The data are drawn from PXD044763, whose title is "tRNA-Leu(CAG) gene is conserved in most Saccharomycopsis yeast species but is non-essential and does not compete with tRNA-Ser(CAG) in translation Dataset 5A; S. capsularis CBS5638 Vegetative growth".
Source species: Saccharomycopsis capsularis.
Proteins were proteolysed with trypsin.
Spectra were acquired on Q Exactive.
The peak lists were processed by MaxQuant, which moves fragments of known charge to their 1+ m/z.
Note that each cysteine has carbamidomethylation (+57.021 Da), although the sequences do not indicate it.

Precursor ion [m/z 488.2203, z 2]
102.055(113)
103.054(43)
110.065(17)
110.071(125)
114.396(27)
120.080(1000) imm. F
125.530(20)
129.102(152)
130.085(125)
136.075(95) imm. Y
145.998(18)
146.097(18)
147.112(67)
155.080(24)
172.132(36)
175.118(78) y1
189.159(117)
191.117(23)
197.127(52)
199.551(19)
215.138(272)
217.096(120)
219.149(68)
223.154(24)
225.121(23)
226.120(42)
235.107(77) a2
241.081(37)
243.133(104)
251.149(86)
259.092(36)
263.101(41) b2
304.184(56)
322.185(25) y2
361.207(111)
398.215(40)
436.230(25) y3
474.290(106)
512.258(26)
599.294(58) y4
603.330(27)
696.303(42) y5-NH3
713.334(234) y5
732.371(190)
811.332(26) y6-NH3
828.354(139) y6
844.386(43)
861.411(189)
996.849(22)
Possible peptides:
1) FDNYNFR [confident, 99%]
Modified residues: none; Neutral mass: 974.426 Da; Order taken from the database: none